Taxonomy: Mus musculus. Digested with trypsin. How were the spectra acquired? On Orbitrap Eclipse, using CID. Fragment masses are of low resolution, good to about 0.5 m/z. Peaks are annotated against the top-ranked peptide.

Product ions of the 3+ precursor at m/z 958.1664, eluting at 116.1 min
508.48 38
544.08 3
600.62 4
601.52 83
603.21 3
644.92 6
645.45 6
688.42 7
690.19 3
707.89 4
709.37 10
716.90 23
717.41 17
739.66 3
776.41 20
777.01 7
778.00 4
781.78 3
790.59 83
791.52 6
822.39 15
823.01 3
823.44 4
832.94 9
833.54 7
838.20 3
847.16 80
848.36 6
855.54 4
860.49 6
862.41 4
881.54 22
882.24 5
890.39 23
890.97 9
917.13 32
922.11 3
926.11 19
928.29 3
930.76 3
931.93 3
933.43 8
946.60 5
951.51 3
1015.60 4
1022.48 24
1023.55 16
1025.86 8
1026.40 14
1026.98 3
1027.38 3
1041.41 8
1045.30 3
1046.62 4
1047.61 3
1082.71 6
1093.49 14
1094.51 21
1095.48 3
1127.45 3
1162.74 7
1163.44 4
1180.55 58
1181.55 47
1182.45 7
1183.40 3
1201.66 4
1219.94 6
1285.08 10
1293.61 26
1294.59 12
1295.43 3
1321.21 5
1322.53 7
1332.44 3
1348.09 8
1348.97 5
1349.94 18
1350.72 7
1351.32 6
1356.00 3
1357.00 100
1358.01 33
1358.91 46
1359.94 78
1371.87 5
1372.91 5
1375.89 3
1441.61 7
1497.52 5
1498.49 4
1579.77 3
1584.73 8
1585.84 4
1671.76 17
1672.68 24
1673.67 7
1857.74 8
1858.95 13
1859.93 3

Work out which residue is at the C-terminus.
R (arginine).

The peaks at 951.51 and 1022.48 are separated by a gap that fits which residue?
Delta = 70.97; match: alanine (A) (residue mass 71.04).

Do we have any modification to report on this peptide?
Modified: yes (a TMTpro tag on the N-terminus, a TMTpro tag on K1 and carbamidomethylation on C16).

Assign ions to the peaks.
y5 = 709.37, y6 = 822.39, y7 = 951.51, y8 = 1022.48, y9 = 1093.49, y10 = 1180.55, y11 = 1293.61, y14 = 1584.73, y15 = 1671.76, y17 = 1857.74, b3 = 1015.60, b3(2+) = 508.48, b5 = 1201.66, b5(2+) = 601.52, b6(2+) = 644.92, b7(2+) = 688.42, b8(2+) = 716.90, b9 = 1579.77, b9(2+) = 790.59, b10(2+) = 847.16, b11(2+) = 890.39, b12(2+) = 926.11, b14(2+) = 1026.40, b15(2+) = 1082.71, b16(2+) = 1162.74, b19(2+) = 1349.94, y7-18 = 933.43, b11-18(2+) = 881.54, b12-18(2+) = 917.13, y8 13C = 1023.55, y10 13C = 1181.55, y11 13C = 1294.59, y14 13C = 1585.84

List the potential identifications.
[TMTpro]-K[TMTpro]YDADSSGFISAAELC[Carbamidomethyl]NFLR
Match confidence: confident
Competing matches: n/a